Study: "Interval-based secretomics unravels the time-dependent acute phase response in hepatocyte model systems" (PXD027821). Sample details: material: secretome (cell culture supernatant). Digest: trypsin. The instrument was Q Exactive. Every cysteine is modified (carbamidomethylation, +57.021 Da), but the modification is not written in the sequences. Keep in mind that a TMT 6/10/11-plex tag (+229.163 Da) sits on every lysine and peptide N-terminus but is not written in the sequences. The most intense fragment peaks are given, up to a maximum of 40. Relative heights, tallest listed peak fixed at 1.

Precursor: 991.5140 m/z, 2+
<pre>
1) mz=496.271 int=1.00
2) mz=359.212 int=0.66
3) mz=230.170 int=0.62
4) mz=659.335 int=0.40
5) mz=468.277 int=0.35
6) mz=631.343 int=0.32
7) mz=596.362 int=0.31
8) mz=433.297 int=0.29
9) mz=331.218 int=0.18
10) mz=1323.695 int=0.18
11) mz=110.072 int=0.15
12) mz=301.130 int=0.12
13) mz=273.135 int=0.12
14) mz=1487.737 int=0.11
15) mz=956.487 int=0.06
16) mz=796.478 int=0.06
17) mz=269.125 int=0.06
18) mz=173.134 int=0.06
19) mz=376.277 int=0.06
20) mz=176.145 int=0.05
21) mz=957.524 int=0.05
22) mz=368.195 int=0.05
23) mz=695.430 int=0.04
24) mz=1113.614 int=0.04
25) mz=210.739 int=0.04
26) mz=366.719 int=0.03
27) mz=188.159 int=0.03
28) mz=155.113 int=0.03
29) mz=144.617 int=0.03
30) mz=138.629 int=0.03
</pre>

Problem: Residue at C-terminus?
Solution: K, lysine.

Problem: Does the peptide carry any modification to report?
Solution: None to report.

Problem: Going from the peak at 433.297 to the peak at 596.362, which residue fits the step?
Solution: Observed 163.065, residue mass 163.063, matched to tyrosine (Y).

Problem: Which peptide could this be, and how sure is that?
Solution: EHYPNGVCTVYGK
Match confidence: confident
Could also be: nothing close

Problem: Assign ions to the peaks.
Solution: 110.072 imm(H) | 230.170 whole tag | 269.125 int. PNG | 273.135 int. HY-CO | 301.130 int. HY | 331.218 a1 | 359.212 b1 | 368.195 int. PNGV | 376.277 y1 | 433.297 y2 | 468.277 a2 | 496.271 b2 | 596.362 y3 | 631.343 a3 | 659.335 b3 | 695.430 y4 | 796.478 y5 | 1323.695 y10

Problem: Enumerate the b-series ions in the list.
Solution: b1, b2 and b3.